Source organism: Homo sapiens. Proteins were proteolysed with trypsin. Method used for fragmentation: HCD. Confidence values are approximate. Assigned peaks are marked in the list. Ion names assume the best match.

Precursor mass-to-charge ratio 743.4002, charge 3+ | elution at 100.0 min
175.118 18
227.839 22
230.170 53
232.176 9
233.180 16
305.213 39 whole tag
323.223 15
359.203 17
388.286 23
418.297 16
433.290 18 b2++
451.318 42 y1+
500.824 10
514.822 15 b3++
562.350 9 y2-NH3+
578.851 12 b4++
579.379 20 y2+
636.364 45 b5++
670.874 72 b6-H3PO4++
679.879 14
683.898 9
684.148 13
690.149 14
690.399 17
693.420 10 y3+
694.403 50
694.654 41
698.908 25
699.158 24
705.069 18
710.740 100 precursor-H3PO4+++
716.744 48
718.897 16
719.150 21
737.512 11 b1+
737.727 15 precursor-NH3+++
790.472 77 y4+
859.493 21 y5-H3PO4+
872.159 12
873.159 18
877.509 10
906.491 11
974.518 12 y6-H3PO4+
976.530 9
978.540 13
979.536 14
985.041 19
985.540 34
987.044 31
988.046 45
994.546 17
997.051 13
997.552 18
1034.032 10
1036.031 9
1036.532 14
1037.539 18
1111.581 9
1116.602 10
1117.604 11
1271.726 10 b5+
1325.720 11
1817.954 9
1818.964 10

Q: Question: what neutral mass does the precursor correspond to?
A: Neutral mass: 2227.179 Da; formula: (m/z − 1.00728) × 3.

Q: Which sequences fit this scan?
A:
1. (tmtpro)-K(tmtpro)QYQDS(ph)PNQK(tmtpro), confident

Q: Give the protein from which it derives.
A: m7GpppN-mRNA hydrolase (DCP2, Q8IU60), residues 324 to 333.